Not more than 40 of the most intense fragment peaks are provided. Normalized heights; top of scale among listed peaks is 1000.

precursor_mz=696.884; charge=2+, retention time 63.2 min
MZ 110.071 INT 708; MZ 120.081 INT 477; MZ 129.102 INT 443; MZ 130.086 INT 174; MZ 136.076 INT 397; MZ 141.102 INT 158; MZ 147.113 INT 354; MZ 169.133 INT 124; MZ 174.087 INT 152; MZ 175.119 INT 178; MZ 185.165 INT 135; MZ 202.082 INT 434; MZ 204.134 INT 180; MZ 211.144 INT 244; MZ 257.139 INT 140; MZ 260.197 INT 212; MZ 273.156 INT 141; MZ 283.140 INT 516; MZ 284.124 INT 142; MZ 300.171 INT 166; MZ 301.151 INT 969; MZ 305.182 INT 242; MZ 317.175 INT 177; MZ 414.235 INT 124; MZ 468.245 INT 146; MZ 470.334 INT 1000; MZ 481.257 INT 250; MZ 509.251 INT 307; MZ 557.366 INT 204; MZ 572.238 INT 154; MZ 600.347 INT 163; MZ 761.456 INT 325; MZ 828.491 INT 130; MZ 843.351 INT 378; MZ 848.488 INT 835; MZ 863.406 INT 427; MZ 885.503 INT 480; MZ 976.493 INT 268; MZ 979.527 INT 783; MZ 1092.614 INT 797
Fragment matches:
470.334: y4
301.151: b3
848.488: y8
1092.614: y10
979.527: y9
283.140: b3-H2O
120.081: imm(F)
129.102: y1-H2O
202.082: b2
147.113: y1
761.456: y7
211.144: internal PL
260.197: y2
557.366: y5
130.086: y1-NH3
174.087: a2
284.124: b3-NH3
273.156: a3
414.235: b4
Candidate: NSVLMSGFSPLIK [near certain, 99%]
Formula: C63H105N15O18S; Calculated mass: 1391.7483 Da; Matched intensity: 61%; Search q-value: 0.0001; Order not fixed by the main ion series: N1-S2, G7-F8, P10-L11

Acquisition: The sample was prepared from Schistosoma mansoni. Sample conditions: material: esophageal fragment; time: adult, 45 days after mouse infection. Digestion: trypsin.